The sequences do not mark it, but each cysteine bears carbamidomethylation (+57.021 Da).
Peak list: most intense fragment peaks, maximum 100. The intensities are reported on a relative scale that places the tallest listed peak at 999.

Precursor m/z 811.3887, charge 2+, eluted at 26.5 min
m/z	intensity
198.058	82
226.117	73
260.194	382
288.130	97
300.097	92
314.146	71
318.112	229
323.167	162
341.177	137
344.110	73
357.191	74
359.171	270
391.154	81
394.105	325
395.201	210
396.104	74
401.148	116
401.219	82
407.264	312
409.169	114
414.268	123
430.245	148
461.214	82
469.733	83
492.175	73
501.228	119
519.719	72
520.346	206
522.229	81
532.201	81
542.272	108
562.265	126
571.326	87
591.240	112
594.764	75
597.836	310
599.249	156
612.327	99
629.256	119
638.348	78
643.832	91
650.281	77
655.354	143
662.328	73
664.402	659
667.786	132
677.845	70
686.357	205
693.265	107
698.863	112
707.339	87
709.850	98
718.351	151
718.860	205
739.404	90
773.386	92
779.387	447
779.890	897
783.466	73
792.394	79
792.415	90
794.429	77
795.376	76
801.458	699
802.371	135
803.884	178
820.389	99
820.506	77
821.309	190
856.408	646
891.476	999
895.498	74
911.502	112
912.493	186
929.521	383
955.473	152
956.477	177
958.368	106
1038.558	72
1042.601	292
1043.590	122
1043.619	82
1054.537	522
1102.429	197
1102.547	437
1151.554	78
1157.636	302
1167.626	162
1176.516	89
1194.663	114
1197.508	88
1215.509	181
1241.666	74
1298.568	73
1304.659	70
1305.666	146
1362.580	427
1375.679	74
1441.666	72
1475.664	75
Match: GEMM[Oxidation]DLQHGSLFLK - confident, 99%
Molecular formula: C70H112N18O22S2
Calculated monoisotopic mass: 1620.7640 Da
Mass error: -0.7 ppm
Cleavages seen: 11 of 13
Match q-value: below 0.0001
From protein: L-lactate dehydrogenase A chain (Ldha, P06151)
Position in protein: 60-73
Protein's organism: Mus musculus
Observed mass: 1620.763 Da
Order not fixed by the main ion series: G1-E2, G9-S10
Peak annotations: y(2) = 260.19; y(3) = 407.26; y(4) = 520.35; y(6) = 664.40; y(7) = 801.46; y(8) = 929.52; y(9) = 1042.60; y(10) = 1157.64; y(11) = 1304.66; y(12)++ = 718.35; b(3) = 318.11; b(6) = 693.27; b(7) = 821.31; b(8) = 958.37; b(10) = 1102.43; b(11) = 1215.51; b(12) = 1362.58; b(13) = 1475.66; y(8)-H2O = 911.50; y(8)-NH3 = 912.49; y(11)-H2O++ = 643.83; y(12)-CH4SO++ = 686.36; y(12)-NH3++ = 709.85; b(3)-H2O = 300.10; b(4)-CH4SO = 401.15; b(6)-CH4SO = 629.26; b(11)-H2O = 1197.51; b(11)-H2O++ = 599.25; precursor-CH4SO++ = 779.39; precursor-H2O++ = 802.37; HGSL internal = 395.20

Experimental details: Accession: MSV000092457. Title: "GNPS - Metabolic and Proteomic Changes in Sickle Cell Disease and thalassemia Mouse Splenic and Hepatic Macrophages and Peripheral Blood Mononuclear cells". Species sampled: Mus musculus. The study asks how macrophage metabolism and proteome are reprogrammed in two mouse models of beta-globin disorders: Berkeley sickle cell mice (Berk-ss) and beta-thalassemia mice (Hbbth3/+). Both are compared with background C57BL6/J mice. Spleen macrophages, liver macrophages and peripheral blood mononuclear cells were profiled by metabolomics and proteomics. Sample conditions: material: spleen macrophages; health: beta-thalassemia; genotype: Hbbth3/+ (heterozygous beta1/beta2 globin deletion). Digestion was done with trypsin. Measured on timsTOF Pro 2.